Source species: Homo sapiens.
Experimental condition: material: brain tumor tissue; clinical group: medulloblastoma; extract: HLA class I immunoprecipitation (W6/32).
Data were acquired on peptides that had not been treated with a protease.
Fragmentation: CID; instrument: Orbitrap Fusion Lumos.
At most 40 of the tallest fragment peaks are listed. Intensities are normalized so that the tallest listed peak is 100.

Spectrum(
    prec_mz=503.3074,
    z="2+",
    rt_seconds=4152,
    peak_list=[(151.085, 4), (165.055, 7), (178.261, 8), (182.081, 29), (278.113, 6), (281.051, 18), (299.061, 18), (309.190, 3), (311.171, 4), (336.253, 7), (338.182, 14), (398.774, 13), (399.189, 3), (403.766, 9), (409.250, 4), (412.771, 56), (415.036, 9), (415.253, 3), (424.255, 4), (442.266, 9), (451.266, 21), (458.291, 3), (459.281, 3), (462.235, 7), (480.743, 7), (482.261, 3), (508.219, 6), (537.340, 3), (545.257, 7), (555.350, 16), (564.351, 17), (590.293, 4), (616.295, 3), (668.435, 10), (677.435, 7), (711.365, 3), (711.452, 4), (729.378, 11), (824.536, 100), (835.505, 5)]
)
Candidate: GLSALLLRY
Conf.: very likely
Close rivals: TGLGILRLY [long shot]
Different peptides fit this precursor.
Matched intensity: 65%
Bond coverage: 6 of 8
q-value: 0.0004
Species: Homo sapiens
Observed mass: 1004.600 Da
Order not fixed by the main ion series: G1-L2, S3-A4
Assigned peaks, taking the likeliest candidate:
* 182.081 = y1
* 311.171 = b4-H2O
* 338.182 = y2
* 403.766 = b8-H2O(2+)
* 409.250 = y7-H2O(2+)
* 412.771 = b8(2+)
* 424.255 = b5-H2O
* 442.266 = b5
* 451.266 = y3
* 537.340 = b6-H2O
* 555.350 = b6
* 564.351 = y4
* 668.435 = b7
* 677.435 = y5
* 824.536 = b8
* 835.505 = y7